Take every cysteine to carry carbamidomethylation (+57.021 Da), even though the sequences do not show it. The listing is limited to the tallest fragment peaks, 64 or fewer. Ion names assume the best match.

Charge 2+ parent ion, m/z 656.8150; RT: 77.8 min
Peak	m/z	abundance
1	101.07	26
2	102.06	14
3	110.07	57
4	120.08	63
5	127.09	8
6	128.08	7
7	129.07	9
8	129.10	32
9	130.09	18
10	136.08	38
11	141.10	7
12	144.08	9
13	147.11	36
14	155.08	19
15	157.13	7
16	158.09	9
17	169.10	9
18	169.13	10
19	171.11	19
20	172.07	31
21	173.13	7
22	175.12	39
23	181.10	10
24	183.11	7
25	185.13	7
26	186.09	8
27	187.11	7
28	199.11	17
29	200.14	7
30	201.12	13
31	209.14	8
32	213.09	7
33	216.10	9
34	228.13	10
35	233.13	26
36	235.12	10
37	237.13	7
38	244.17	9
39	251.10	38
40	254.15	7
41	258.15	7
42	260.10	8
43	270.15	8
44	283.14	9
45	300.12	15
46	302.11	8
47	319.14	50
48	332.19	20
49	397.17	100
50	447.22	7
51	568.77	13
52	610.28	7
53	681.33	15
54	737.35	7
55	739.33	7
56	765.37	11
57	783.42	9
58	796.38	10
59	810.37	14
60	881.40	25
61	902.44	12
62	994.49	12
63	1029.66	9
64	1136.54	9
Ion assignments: {"397.17": "y7-NH3 2+", "120.08": "immonium F", "319.14": "b3", "136.08": "immonium Y", "147.11": "y1", "129.10": "y1-H2O", "172.07": "b2", "101.07": "immonium Q", "881.40": "y8", "332.19": "y3", "130.09": "y1-NH3", "810.37": "y7", "102.06": "immonium E", "994.49": "y9", "144.08": "a2", "158.09": "internal GQ-CO", "186.09": "internal GQ", "302.11": "b3-NH3", "157.13": "internal LA-CO", "739.33": "y6", "185.13": "internal LA", "258.15": "y2-NH3", "610.28": "y5", "447.22": "y4"}
Leading candidate: NGFLAAEYDGQK - 99%
Modifications: none
Formula: C58H85N15O20
Mass error: +4.5 ppm
Bond coverage: 9 of 11
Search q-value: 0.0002
Protein: C-type LECtin (clec-63, O45444)
Location: 298-309
Species: Caenorhabditis elegans
Observed mass: 1311.615 Da

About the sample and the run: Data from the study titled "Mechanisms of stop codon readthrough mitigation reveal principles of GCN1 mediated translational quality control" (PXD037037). The study covers Caenorhabditis elegans and Homo sapiens. The sample was digested using trypsin. Note that the data were acquired on Q Exactive HF with HCD fragmentation.